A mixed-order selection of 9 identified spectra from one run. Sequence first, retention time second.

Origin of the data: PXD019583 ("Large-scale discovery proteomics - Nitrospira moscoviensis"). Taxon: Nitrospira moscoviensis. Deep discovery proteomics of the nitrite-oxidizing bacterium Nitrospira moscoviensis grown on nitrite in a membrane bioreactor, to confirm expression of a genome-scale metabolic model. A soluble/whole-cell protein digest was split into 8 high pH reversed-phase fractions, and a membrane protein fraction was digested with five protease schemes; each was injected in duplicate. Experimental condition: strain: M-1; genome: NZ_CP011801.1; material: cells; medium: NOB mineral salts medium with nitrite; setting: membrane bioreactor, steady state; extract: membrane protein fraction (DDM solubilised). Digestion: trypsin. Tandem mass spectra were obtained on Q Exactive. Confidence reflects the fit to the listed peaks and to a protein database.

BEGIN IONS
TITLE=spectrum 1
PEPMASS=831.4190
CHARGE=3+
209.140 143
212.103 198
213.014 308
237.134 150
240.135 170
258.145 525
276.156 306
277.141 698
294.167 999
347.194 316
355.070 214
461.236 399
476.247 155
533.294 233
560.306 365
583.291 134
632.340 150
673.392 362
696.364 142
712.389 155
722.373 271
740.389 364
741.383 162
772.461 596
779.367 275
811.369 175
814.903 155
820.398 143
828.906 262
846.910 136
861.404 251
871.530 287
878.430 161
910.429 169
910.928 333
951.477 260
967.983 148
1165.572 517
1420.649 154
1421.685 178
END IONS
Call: HRPTFTPNVDM[Oxidation]GDHVVIVNAEK
Confidence: very strong, 99%
Fragment matches: 209.140 is int HV-CO, 212.103 is int PN, 237.134 is int HV, 258.145 is y2-H2O, 276.156 is y2, 277.141 is b2-NH3, 294.167 is b2, 347.194 is y3, 461.236 is y4, 476.247 is b8^2, 560.306 is y5, 583.291 is b10^2, 673.392 is y6, 712.389 is a6, 722.373 is b6-H2O, 740.389 is b6, 772.461 is y7, 811.369 is b14^2, 820.398 is b7-NH3, 871.530 is y8, 910.429 is b16^2, 910.928 is b16^2 iso1, 951.477 is b8, 1165.572 is b10
Elution time: 18.7 minutes

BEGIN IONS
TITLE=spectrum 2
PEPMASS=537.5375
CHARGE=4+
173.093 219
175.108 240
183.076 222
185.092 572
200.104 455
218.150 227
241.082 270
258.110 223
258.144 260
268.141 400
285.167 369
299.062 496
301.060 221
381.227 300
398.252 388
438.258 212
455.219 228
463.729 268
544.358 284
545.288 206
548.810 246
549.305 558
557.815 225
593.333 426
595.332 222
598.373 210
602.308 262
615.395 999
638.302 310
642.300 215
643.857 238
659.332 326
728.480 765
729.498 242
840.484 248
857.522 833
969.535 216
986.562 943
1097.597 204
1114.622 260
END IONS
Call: QRLM[Oxidation]GGTTTAQEEIARLQK
Confidence: very strong, 98%
Fragment matches: 173.093 is int TA, 200.104 is int AQ, 258.110 is int QE, 258.144 is y2-NH3, 268.141 is b2-NH3, 285.167 is b2, 381.227 is b3-NH3, 398.252 is b3, 544.358 is y4, 545.288 is b4, 548.810 is y9-H2O^2, 549.305 is y9-NH3^2, 557.815 is y9^2, 593.333 is y10^2, 595.332 is b6-CH4SO, 598.373 is y5-NH3, 602.308 is b5, 615.395 is y5, 642.300 is b6-NH3, 643.857 is y11^2, 659.332 is b6, 728.480 is y6, 857.522 is y7, 969.535 is y8-NH3, 986.562 is y8, 1097.597 is y9-NH3, 1114.622 is y9
Elution time: 19.0 minutes

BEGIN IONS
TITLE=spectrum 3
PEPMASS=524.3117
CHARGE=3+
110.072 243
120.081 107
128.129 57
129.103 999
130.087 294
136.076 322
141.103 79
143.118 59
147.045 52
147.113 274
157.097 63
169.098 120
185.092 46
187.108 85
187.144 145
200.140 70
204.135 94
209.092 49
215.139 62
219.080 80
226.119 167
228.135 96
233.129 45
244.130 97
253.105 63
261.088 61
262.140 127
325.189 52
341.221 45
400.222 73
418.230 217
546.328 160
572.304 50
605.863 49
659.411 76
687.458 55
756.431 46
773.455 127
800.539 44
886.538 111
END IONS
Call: VDKQTIINIKGVDK
Confidence: very strong, 99%
Fragment matches: 129.103 is y1-H2O, 130.087 is y1-NH3, 147.113 is y1, 187.108 is a2, 244.130 is y2-H2O, 262.140 is y2, 325.189 is b3-H2O, 341.221 is int IIN, 400.222 is y4-H2O, 418.230 is y4, 546.328 is y5, 572.304 is b5, 605.863 is b11^2, 659.411 is y6, 756.431 is y7-NH3, 773.455 is y7, 886.538 is y8
Elution time: 15.6 minutes

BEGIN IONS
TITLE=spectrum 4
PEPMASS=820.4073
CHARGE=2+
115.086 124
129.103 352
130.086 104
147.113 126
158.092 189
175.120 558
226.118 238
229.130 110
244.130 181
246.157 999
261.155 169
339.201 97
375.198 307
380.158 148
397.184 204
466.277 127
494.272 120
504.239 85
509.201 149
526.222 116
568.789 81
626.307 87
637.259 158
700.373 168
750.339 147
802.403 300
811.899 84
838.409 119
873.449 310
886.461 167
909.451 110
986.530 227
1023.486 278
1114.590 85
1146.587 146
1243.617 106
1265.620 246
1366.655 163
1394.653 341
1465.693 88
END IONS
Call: [Gln->pyro-Glu]-QEREQLAANLEEAR
Confidence: very strong, 99%
Fragment matches: 158.092 is y1-NH3, 175.120 is y1, 229.130 is y2-NH3, 246.157 is y2, 375.198 is y3, 380.158 is b3-NH3, 397.184 is b3, 504.239 is y4, 509.201 is b4-NH3, 526.222 is b4, 568.789 is b10^2, 637.259 is b5-NH3, 700.373 is y12^2, 750.339 is b6-NH3, 802.403 is y7, 811.899 is precursor-NH3^2, 838.409 is b7, 873.449 is y8, 909.451 is b8, 986.530 is y9, 1023.486 is b9, 1114.590 is y10, 1243.617 is y11, 1265.620 is b11, 1366.655 is a12, 1394.653 is b12, 1465.693 is b13
Elution time: 21.4 minutes

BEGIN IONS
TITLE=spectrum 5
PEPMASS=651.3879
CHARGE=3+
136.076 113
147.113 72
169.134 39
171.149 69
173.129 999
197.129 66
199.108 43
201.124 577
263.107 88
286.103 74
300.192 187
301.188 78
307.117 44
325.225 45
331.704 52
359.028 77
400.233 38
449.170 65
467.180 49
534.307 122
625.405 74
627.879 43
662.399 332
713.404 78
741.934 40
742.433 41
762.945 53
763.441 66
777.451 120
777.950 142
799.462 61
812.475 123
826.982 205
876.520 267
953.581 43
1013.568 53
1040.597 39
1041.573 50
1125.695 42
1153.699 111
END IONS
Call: TVVVAVERSVIHPVYRK
Confidence: very strong, 99%
Fragment matches: 136.076 is Y immonium, 147.113 is y1, 169.134 is int PV-CO, 173.129 is a2, 197.129 is int PV, 201.124 is b2, 300.192 is b3, 331.704 is y5^2, 400.233 is y6^2, 627.879 is y10^2, 662.399 is y5, 741.934 is y12^2, 742.433 is y12^2 iso1, 777.451 is y13^2, 777.950 is y13^2 iso1, 799.462 is y6, 826.982 is y14^2, 876.520 is y15^2, 1125.695 is a11, 1153.699 is b11
Elution time: 19.0 minutes

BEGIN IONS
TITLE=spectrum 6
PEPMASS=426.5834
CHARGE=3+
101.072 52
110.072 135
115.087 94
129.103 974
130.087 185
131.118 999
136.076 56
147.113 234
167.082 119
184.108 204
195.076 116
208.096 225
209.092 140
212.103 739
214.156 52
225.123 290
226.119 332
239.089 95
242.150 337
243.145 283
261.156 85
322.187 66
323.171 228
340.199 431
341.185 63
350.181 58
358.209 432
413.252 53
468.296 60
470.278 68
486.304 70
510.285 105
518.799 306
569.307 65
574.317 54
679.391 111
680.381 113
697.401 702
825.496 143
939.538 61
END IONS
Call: LQPNKPNKPNK
Confidence: very strong, 99%
Fragment matches: 101.072 is Q immonium, 129.103 is y1-H2O, 130.087 is y1-NH3, 147.113 is y1, 214.156 is a2, 225.123 is b2-NH3, 242.150 is b2, 243.145 is y2-H2O, 261.156 is y2, 340.199 is y3-H2O, 341.185 is y3-NH3, 358.209 is y3, 413.252 is y7^2, 468.296 is y4-H2O, 470.278 is y8^2, 486.304 is y4, 510.285 is y9-NH3^2, 518.799 is y9^2, 574.317 is y10-NH3^2, 679.391 is int PNKPNK, 680.381 is y6-NH3, 697.401 is y6, 825.496 is y7, 939.538 is y8
Elution time: 3.5 minutes

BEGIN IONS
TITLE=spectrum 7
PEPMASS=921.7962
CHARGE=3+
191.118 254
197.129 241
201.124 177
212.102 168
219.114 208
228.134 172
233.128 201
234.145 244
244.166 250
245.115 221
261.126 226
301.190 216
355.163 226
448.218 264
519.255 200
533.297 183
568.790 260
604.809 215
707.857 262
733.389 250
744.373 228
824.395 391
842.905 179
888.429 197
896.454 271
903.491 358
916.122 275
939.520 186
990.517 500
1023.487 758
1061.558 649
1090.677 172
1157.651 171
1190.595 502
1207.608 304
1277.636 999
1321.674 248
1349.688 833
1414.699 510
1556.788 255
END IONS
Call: [Gln->pyro-Glu]-QRNAELEAQLAAAHSEASGLLTASGER
Confidence: very strong, 99%
Fragment matches: 448.218 is y4, 519.255 is y5, 568.790 is b10^2, 707.857 is y14^2, 733.389 is y7, 824.395 is b7, 842.905 is b16-H2O^2, 903.491 is y9, 916.122 is precursor-NH3^3, 990.517 is y10, 1023.487 is b9, 1061.558 is y11, 1190.595 is y12, 1207.608 is b11, 1277.636 is y13, 1349.688 is b13, 1414.699 is y14, 1556.788 is y16
Elution time: 33.2 minutes

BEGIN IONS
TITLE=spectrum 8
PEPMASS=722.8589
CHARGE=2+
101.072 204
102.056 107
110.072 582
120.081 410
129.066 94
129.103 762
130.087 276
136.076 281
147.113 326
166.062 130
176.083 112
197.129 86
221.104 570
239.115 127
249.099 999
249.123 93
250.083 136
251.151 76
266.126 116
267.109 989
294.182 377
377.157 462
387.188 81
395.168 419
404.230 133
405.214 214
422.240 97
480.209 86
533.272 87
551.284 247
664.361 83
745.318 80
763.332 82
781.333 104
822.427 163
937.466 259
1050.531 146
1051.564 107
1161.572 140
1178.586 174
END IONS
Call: EHQIDSAIEQFK
Confidence: very strong, 99%
Fragment matches: 101.072 is Q immonium, 102.056 is a1, 110.072 is H immonium, 120.081 is F immonium, 129.103 is y1-H2O, 130.087 is y1-NH3, 147.113 is y1, 239.115 is a2, 249.099 is b2-H2O, 266.126 is int HQ, 267.109 is b2, 294.182 is y2, 377.157 is b3-H2O, 387.188 is int IDSA, 395.168 is b3, 404.230 is y3-H2O, 405.214 is y3-NH3, 422.240 is y3, 533.272 is y4-H2O, 551.284 is y4, 664.361 is y5, 763.332 is b7-H2O, 822.427 is y7, 937.466 is y8, 1050.531 is y9, 1161.572 is y10-NH3, 1178.586 is y10
Elution time: 20.0 minutes

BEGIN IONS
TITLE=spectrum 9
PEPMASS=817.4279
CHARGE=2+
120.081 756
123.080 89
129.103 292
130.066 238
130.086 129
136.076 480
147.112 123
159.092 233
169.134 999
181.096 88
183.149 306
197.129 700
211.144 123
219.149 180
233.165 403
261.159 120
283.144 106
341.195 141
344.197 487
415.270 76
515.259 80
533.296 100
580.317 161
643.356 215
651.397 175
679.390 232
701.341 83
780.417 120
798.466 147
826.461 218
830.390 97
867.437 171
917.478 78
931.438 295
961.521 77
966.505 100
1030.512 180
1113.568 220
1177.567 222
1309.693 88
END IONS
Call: FIPVFVTENM[Oxidation]VGHK
Confidence: very strong, 99%
Fragment matches: 120.081 is F immonium, 129.103 is y1-H2O, 130.086 is y1-NH3, 147.112 is y1, 233.165 is a2, 261.159 is b2, 341.195 is y3, 344.197 is int PVF, 701.341 is y6, 830.390 is y7, 867.437 is y8-CH4SO, 931.438 is y8, 966.505 is y9-CH4SO, 1030.512 is y9, 1113.568 is y10-CH4SO, 1177.567 is y10, 1309.693 is y12-CH4SO
Elution time: 23.7 minutes